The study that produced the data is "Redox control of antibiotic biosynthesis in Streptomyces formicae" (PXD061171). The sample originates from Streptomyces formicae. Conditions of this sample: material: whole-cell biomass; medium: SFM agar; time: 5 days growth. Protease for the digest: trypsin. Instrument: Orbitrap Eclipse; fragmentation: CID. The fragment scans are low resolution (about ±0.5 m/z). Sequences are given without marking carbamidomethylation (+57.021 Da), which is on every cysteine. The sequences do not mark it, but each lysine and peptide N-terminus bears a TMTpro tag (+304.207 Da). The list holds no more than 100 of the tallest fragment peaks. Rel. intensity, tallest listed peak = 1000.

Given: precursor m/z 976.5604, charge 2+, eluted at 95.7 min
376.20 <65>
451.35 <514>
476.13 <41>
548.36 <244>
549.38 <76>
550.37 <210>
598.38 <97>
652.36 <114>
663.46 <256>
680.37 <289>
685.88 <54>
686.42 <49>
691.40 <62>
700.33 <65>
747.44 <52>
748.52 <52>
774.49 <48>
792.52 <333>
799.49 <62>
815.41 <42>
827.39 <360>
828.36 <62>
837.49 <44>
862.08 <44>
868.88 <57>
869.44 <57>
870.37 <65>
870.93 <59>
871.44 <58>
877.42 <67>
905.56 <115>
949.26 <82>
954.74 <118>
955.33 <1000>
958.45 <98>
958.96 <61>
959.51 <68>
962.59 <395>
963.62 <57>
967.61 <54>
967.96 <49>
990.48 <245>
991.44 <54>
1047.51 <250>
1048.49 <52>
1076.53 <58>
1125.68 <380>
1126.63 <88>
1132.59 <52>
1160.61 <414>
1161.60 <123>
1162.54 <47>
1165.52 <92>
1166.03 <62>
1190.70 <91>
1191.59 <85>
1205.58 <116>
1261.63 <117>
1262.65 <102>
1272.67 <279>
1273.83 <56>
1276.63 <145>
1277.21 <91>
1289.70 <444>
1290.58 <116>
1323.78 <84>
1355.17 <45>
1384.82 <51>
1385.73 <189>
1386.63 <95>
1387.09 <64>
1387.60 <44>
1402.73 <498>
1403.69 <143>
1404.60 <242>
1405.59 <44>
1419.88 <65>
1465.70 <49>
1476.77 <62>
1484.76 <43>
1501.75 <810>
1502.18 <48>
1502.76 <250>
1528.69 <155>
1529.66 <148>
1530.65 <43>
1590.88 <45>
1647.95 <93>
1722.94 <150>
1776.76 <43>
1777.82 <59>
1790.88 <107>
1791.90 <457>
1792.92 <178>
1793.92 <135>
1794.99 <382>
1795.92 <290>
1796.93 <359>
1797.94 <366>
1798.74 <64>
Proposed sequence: GNGFFYGIELVK
Match confidence: 0.99
Also possible: none in contention
Elemental formula: C81[13C]14H144N16[15N]4O23
Calculated mass: 1951.1064 Da
Error: -0.1 ppm
Cleavages seen: 11 of 11
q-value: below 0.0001
Neutral mass: 1951.106 Da
Peak identities:
y1 451.35
b2 476.13
y2 550.37
a4 652.36
y3 663.46
b4 680.37
y4-H2O 774.49
y4 792.52
a5 799.49
b5 827.39
b5 M+1 828.36
y5 905.56
y6 962.59
y6 M+1 963.62
precursor-H2O++ 967.61
b6 990.48
b6 M+1 991.44
b7 1047.51
b7 M+1 1048.49
y7 1125.68
y7 M+1 1126.63
a8 1132.59
b8 1160.61
b8 M+1 1161.60
a9 1261.63
y8 1272.67
y8 M+1 1273.83
b9 1289.70
b9 M+1 1290.58
b10-H2O 1384.82
b10-NH3 1385.73
b10-NH3 M+1 1386.63
b10 1402.73
b10 M+1 1403.69
y9 1419.88
y10 1476.77
b11-NH3 1484.76
b11 1501.75
y11 1590.88